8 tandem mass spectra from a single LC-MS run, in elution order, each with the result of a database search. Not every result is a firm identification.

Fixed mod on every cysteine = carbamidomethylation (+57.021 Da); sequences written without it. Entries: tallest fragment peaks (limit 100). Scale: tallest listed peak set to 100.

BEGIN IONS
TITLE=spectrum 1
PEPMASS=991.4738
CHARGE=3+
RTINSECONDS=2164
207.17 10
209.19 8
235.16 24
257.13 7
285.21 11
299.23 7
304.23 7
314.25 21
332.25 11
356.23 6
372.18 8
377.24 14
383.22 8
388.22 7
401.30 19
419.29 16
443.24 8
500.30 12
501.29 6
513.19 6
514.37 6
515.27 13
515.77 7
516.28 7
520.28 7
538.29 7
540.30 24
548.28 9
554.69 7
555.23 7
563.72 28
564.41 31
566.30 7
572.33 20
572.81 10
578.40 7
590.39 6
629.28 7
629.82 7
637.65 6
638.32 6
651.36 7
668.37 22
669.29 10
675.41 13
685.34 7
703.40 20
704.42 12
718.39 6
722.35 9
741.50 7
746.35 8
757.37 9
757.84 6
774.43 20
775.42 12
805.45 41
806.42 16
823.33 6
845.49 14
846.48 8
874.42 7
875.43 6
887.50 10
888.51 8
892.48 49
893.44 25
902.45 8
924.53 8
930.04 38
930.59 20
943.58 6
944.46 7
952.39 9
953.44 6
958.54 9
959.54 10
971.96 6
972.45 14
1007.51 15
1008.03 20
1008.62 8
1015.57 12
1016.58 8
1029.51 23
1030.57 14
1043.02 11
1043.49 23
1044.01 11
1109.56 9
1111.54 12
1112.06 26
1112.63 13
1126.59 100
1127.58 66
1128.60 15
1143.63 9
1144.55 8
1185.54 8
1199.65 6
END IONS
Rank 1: LAPSFSFHAAGLQMAGQMPHSHQ[+0.9840]YSDR (confidence 60%); alternatively LAPSFSFHAAGLQMAGQ[+0.9840]MPHSHQYSDR (confidence 15%); alternatively LAPSFSFHAAGLQMAGQMPHSHQYSDR picked at isotope +1 (confidence 10%)
Protein match: Dual specificity tyrosine-phosphorylation-regulated kinase 1A (DYRK1A, Q13627)
What each peak is (top candidate): 377.24 is y3, 515.27 is b10(2+), 540.30 is y4, 564.41 is y9(2+), 651.36 is y5-18, 669.29 is y5, 722.35 is y12(2+) or a7, 757.84 is y13(2+), 806.42 is y6, 823.33 is y14(2+), 887.50 is b8 or y15(2+), 893.44 is y7, 930.04 is y25(3+), 958.54 is b9, 972.45 is y17(2+) or b19(2+), 1008.03 is y18(2+), 1029.51 is b10, 1043.49 is y19(2+), 1109.56 is y9-18, 1112.06 is y20(2+), 1127.58 is y9, 1128.60 is y9+i, 1143.63 is b22-18(2+), 1185.54 is y21(2+), 1199.65 is b12

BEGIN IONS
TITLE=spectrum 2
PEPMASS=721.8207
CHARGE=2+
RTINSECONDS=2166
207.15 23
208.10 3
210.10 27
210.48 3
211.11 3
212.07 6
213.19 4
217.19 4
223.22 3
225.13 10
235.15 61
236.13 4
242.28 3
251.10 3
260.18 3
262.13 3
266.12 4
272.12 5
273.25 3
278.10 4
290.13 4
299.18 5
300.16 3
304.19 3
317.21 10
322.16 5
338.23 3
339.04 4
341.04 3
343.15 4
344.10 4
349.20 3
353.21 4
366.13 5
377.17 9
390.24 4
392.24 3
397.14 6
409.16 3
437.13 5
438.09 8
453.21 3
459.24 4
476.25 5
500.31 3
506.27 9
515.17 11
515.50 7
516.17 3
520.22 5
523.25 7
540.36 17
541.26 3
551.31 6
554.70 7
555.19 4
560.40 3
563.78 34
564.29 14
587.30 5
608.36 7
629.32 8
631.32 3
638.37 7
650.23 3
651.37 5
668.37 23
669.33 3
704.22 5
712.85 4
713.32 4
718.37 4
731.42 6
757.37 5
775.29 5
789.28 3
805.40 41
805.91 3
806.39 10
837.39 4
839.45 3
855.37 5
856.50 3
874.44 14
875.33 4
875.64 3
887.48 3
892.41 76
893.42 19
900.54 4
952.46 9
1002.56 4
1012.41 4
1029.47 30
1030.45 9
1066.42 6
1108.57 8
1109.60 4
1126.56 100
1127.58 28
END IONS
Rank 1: GQMPHSHQYSDR (confidence 90%)
Precursor error: +7.7 ppm; Protein match: Dual specificity tyrosine-phosphorylation-regulated kinase 1A (DYRK1A, Q13627)
What each peak is: 290.13 is y2, 299.18 is b3-18, 317.21 is b3, 377.17 is y3, 397.14 is b4-17, 506.27 is y8-18(2+), 515.17 is y8(2+), 540.36 is y4, 541.26 is y4+i, 551.31 is b5, 563.78 is y9(2+), 629.32 is y10(2+), 638.37 is b6, 668.37 is y5, 669.33 is y5+i, 757.37 is b7-18, 775.29 is b7, 805.40 is y6, 874.44 is y7-18, 892.41 is y7, 893.42 is y7+i, 1029.47 is y8, 1030.45 is y8+i, 1066.42 is b9, 1108.57 is y9-18, 1126.56 is y9, 1127.58 is y9+i

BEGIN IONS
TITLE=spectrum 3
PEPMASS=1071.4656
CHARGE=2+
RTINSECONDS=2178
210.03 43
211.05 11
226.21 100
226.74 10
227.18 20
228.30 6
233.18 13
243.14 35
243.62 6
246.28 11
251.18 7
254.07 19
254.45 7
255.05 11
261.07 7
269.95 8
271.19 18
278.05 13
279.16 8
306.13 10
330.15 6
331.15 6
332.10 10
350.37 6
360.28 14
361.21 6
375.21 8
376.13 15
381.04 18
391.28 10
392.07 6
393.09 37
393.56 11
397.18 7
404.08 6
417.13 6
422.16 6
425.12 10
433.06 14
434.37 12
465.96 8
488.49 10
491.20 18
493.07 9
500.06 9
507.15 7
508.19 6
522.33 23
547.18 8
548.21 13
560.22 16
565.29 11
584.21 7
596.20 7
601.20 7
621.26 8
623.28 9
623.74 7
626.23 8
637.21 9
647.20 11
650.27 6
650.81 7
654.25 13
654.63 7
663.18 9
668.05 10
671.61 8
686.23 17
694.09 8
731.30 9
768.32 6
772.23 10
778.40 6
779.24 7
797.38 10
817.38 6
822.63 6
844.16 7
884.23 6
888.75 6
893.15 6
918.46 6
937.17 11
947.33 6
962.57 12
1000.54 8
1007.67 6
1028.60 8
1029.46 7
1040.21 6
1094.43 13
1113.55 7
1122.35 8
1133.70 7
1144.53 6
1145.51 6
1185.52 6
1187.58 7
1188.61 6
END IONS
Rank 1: [+43.0058]-KVYNDGYDDDNYDYIVK (confidence 75%)
What each peak is: 243.14 is a2, 246.28 is y2, 254.07 is b2-17, 271.19 is b2, 417.13 is b3-17, 434.37 is b3, 522.33 is y4, 548.21 is b4, 637.21 is y5, 663.18 is b5, 1113.55 is b9, 1144.53 is y9

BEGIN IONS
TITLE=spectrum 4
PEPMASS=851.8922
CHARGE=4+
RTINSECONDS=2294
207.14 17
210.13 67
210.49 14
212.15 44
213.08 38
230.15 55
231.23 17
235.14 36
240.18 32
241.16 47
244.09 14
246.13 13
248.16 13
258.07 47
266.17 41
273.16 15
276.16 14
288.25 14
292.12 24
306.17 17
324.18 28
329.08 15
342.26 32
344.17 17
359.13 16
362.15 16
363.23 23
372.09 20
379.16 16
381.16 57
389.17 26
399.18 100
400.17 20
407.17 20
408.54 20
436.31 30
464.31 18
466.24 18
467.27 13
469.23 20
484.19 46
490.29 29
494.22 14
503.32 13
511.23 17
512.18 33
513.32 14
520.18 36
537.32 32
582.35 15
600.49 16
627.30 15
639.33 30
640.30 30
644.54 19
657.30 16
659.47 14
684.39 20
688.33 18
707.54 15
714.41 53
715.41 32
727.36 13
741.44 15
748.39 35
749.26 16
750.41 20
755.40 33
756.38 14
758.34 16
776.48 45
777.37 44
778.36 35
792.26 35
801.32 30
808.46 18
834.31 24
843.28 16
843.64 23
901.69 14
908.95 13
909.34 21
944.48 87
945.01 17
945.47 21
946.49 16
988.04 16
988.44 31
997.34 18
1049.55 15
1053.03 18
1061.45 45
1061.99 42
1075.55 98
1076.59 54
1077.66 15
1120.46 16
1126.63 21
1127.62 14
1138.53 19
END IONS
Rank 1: QETGIAGHPTYQFSAN[+0.9840]TGPAHYMTEGHLTMR (confidence 70%)
What each peak is: 230.15 is a2, 258.07 is b2, 306.17 is y2, 359.13 is b3, 389.17 is y3-18, 399.18 is b4-17, 400.17 is b4-17+i, 407.17 is y3, 503.32 is y4-17, 511.23 is b5-18, 520.18 is y4, 582.35 is b6-18, 639.33 is b7-18 or y5-18, 657.30 is b7 or y5, 714.41 is y6, 715.41 is y6+i, 908.95 is y16(2+), 944.48 is y8, 988.44 is y18(2+), 1061.45 is y19(2+), 1075.55 is y9, 1076.59 is y9+i, 1138.53 is b11-17

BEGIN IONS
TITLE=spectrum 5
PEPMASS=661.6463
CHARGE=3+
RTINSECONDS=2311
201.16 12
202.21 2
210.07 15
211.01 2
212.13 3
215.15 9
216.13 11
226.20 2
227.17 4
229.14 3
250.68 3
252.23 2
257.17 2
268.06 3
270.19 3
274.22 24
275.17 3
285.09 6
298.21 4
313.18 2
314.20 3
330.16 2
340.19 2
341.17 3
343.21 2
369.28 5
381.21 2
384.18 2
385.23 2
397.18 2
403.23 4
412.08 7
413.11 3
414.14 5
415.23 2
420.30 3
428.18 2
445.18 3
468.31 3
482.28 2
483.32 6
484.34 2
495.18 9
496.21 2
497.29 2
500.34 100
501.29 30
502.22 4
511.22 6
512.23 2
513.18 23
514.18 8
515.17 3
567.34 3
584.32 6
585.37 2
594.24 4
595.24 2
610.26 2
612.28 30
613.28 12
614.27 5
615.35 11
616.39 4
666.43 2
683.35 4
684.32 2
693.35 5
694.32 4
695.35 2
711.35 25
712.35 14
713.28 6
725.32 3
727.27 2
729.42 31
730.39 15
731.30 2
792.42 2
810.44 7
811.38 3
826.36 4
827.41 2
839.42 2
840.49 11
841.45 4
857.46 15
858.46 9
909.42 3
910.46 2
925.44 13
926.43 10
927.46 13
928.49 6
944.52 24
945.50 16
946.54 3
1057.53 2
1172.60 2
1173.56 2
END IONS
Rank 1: DVDLNGDGRVDFEEFVR picked at isotope +1 (confidence 50%); alternatively DVDLN[+0.9840]GDGRVDFEEFVR (confidence 20%); alternatively NGACVPNSICVNTLGSYR picked at isotope +1 (confidence 10%)
What each peak is (top candidate): 215.15 is b2, 274.22 is y2, 711.35 is b7-18, 729.42 is b7, 730.39 is b7+i, 826.36 is y6, 827.41 is y6+i

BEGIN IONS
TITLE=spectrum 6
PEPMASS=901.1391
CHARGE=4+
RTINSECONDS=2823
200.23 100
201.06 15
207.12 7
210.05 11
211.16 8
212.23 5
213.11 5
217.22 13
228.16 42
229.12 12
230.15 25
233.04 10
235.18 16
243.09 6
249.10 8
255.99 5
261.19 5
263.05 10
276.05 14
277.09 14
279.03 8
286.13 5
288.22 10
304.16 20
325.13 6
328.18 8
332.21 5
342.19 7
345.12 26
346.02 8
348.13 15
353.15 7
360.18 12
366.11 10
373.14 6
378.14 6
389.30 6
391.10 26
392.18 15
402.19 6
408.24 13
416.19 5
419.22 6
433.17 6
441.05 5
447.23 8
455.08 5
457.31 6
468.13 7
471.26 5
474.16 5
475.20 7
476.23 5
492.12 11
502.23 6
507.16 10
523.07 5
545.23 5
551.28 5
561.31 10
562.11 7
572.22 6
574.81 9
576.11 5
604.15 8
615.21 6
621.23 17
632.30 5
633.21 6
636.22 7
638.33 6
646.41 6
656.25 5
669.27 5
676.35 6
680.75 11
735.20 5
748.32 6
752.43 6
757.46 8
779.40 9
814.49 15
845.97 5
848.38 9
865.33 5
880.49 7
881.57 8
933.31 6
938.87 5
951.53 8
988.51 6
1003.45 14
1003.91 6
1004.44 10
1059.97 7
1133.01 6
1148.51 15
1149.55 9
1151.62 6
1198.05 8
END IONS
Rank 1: NINDDFEMIDCDLEDATKTPDCSSGPVKEER picked at isotope +1 (confidence 99%)
Protein match: Retinoblastoma-like protein 1 (RBL1, P28749)
What each peak is: 200.23 is a2, 210.05 is b2-18, 217.22 is y3(2+), 228.16 is b2, 286.13 is y2-18, 304.16 is y2, 342.19 is b3, 433.17 is y3, 457.31 is b4, 561.31 is y4, 572.22 is b5, 574.81 is y10(2+), 680.75 is y12(2+), 757.46 is y6, 814.49 is y7, 845.97 is y15(2+), 848.38 is b7, 881.57 is y16(2+), 988.51 is y9, 1003.45 is y18(2+), 1059.97 is y19(2+), 1148.51 is y10, 1149.55 is y10+i

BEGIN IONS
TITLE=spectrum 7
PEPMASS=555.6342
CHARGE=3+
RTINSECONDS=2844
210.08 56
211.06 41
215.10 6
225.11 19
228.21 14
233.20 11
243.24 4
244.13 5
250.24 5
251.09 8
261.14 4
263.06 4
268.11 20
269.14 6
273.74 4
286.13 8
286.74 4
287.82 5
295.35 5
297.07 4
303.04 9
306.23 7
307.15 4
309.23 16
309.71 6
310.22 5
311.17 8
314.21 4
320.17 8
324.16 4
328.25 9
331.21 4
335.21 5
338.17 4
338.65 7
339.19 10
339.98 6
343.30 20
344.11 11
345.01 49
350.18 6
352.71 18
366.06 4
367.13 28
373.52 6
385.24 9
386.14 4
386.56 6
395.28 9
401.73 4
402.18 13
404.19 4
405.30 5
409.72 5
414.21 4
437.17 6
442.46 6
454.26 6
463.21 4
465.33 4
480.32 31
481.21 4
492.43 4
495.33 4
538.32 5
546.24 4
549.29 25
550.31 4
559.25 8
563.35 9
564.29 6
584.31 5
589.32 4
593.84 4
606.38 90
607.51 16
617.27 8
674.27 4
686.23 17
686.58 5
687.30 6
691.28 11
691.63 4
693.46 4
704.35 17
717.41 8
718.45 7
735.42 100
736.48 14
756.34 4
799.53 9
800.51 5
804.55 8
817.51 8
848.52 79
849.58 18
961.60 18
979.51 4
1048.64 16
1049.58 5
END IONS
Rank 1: [+43.0058]-SHVLHSLLEGFVQR (confidence 85%)
Precursor error: +0.8 ppm; Protein match: Helicase ARIP4 (RAD54L2, Q9Y4B4)
What each peak is: 268.11 is b2, 309.23 is b5(2+), 339.19 is a3, 352.71 is b6(2+), 367.13 is b3, 385.24 is y3-17, 402.18 is y3, 480.32 is b4, 481.21 is b4+i, 549.29 is y4, 550.31 is y4+i, 606.38 is y5, 607.51 is y5+i, 617.27 is b5, 704.35 is b6, 717.41 is y6-18, 735.42 is y6, 736.48 is y6+i, 817.51 is b7, 848.52 is y7, 849.58 is y7+i, 961.60 is y8, 1048.64 is y9, 1049.58 is y9+i

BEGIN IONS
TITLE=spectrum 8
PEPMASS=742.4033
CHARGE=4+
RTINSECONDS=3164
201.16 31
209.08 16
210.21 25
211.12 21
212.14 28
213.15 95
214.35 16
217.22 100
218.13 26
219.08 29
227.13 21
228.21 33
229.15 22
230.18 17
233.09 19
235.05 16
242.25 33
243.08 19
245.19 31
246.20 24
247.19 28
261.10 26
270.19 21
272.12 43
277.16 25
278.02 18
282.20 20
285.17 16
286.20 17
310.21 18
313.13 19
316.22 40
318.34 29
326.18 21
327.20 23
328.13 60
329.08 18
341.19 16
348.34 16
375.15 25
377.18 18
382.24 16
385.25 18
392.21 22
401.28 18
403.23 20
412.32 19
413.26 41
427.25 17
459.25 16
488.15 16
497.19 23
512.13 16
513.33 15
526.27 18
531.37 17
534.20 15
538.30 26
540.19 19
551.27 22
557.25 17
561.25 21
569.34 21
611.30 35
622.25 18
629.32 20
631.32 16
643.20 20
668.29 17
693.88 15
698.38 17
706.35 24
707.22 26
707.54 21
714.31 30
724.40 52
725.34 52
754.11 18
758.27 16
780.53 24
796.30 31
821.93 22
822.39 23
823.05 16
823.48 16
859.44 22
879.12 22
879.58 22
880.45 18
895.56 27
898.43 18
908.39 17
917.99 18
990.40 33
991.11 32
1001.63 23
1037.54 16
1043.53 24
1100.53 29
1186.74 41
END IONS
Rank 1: VILPDDIGAALMDGVVLCHLANHIRPR picked at isotope +1 (confidence 85%)
Protein match: Leucine-rich repeat and calponin homology domain-containing protein 2 (LRCH2, Q5VUJ6)
What each peak is: 213.15 is b2, 272.12 is y2, 326.18 is b3, 538.30 is b5, 879.12 is y15(2+), 1100.53 is y20(2+)

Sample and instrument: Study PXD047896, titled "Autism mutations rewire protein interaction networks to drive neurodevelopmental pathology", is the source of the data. This one is from Homo sapiens. Sample details: method: Orbitrap Fusion Lumos, label-free. The peptides result from digestion with trypsin. How were the ions fragmented? By HCD. Fragments were measured at unit resolution, so match them within 0.5 m/z.